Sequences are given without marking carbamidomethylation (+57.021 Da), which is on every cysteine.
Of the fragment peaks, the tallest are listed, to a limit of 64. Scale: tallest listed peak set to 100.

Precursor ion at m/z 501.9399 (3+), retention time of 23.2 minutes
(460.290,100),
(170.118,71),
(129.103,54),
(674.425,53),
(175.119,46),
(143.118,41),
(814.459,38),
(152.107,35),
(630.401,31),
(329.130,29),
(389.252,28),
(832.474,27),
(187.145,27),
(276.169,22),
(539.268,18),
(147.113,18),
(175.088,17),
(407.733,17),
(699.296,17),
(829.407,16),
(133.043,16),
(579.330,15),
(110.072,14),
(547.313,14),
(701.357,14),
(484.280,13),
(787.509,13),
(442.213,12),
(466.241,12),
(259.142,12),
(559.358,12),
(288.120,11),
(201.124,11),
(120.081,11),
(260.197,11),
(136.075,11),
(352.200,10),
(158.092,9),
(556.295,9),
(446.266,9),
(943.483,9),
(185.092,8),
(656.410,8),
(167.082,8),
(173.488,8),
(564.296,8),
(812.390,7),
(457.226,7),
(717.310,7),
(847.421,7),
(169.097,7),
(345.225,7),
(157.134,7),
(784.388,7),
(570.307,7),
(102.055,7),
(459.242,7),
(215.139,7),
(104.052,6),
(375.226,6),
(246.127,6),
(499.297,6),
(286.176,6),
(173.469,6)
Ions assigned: 175.119 -> y1+ +R; 276.169 -> y2+ +T; 389.252 -> y3+ +L; 460.290 -> y4+ +A; 674.425 -> y5+ +K(+86.04); 787.509 -> y6+ +I; 717.310 -> b6+; 158.092 -> y1-NH3+; 259.142 -> y2-NH3+; 656.410 -> y5-H2O+; 539.268 -> b5-H2O+; 699.296 -> b6-H2O+; 812.390 -> b7-H2O+; 102.055 -> a1+; 286.176 -> internal ALT; 329.130 -> internal PAC; 442.213 -> internal PACI; 457.226 -> internal KPAC; 104.052 -> M immonium; 133.043 -> C(cam) immonium
Best hit: EMKPACIK(+86.04)ALTR (90%)
Formula: C64H114N18O19S2
Theoretical neutral mass: 1502.7949 Da
Precursor error: +2.0 ppm
Order not fixed by the main ion series: E1-C6

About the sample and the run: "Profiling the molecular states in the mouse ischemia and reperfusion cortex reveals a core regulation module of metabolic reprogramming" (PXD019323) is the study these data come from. Source organism: Mus musculus. Protein digestion was performed with trypsin. Instrument: Q Exactive Plus (fragmentation by HCD).